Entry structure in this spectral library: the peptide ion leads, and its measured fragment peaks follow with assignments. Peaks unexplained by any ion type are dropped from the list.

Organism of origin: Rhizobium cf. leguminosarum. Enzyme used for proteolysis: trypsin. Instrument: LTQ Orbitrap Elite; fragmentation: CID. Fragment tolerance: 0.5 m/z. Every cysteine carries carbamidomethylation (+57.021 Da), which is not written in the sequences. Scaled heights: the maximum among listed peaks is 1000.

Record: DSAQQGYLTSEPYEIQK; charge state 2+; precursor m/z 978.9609
388.18 = 67 = y3 | 530.15 = 82 = b5 | 587.18 = 92 = b6 | 680.27 = 43 = y5 | 732.16 = 74 = b7-H2O
733.11 = 85 = b7-NH3 | 750.20 = 217 = b7 | 777.27 = 1000 = y6 | 778.28 = 212 = y6 iso1 | 842.34 = 107 = y14^2
845.20 = 124 = b8-H2O | 863.28 = 287 = b8 | 864.27 = 39 = b8 iso1 | 877.77 = 89 = y15^2 | 888.27 = 45 = y7-H2O
906.35 = 306 = y7 | 907.37 = 46 = y7 iso1 | 946.35 = 166 = b9-H2O | 964.30 = 245 = b9 | 965.35 = 40 = b9 iso1
993.36 = 493 = y8 | 994.29 = 74 = y8 iso1 | 1033.36 = 82 = b10-H2O | 1051.36 = 165 = b10 | 1052.37 = 40 = b10 iso1
1094.38 = 883 = y9 | 1095.43 = 203 = y9 iso1 | 1162.46 = 320 = b11-H2O | 1180.38 = 383 = b11 | 1181.34 = 71 = b11 iso1
1189.54 = 41 = y10-H2O | 1207.54 = 651 = y10 | 1208.41 = 213 = y10 iso1 | 1370.64 = 183 = y11 | 1371.64 = 61 = y11 iso1
1427.63 = 457 = y12 | 1428.57 = 139 = y12 iso1 | 1440.58 = 60 = b13 | 1551.58 = 42 = b14-H2O | 1555.72 = 179 = y13
1556.74 = 80 = y13 iso1 | 1569.62 = 170 = b14 | 1570.58 = 79 = b14 iso1 | 1664.52 = 52 = b15-H2O | 1682.72 = 177 = b15
1810.71 = 80 = b16 | 1811.74 = 53 = b16 iso1
P(correct): 0.99

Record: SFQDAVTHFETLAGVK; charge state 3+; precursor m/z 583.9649
206.97 = 197 = a2 | 234.91 = 79 = b2 | 363.00 = 33 = b3 | 505.98 = 180 = y14^3 | 549.29 = 41 = b5
551.81 = 90 = y10^2 | 555.00 = 65 = y15^3 | 588.25 = 24 = y6 | 601.25 = 90 = y11^2 | 636.76 = 96 = y12^2
694.33 = 433 = y13^2 | 749.77 = 278 = y14-H2O^2 or y14-NH3^2 | 758.34 = 1000 = y14^2
P(correct): 0.99

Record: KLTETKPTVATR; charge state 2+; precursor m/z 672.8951
241.97 = 28 = b2 | 343.08 = 29 = b3 | 347.01 = 56 = y3 | 437.10 = 84 = y8^2 | 454.16 = 81 = b4-H2O
455.03 = 30 = b4-H2O iso1 | 472.17 = 34 = b4 | 545.33 = 32 = a5 | 547.13 = 31 = y5 | 552.19 = 719 = y10^2
555.19 = 109 = b5-H2O | 573.12 = 98 = b5 | 599.76 = 89 = y11-H2O^2 | 608.75 = 547 = y11^2 | 644.23 = 1000 = y6
645.21 = 300 = y6 iso1 | 663.81 = 644 = precursor-H2O^2 | 683.35 = 52 = b6-H2O | 701.28 = 319 = b6 | 702.34 = 103 = b6 iso1
772.36 = 290 = y7 | 773.36 = 52 = y7 iso1 | 856.48 = 25 = y8-NH3 | 873.39 = 419 = y8 | 874.40 = 161 = y8 iso1
998.50 = 48 = b9 | 1002.52 = 173 = y9 | 1003.52 = 67 = y9 iso1 | 1069.59 = 32 = b10 | 1085.46 = 35 = y10-H2O
1086.54 = 38 = y10-NH3 | 1103.53 = 241 = y10 | 1104.46 = 144 = y10 iso1 | 1170.62 = 60 = b11 | 1216.56 = 75 = y11
1217.65 = 24 = y11 iso1
P(correct): 0.99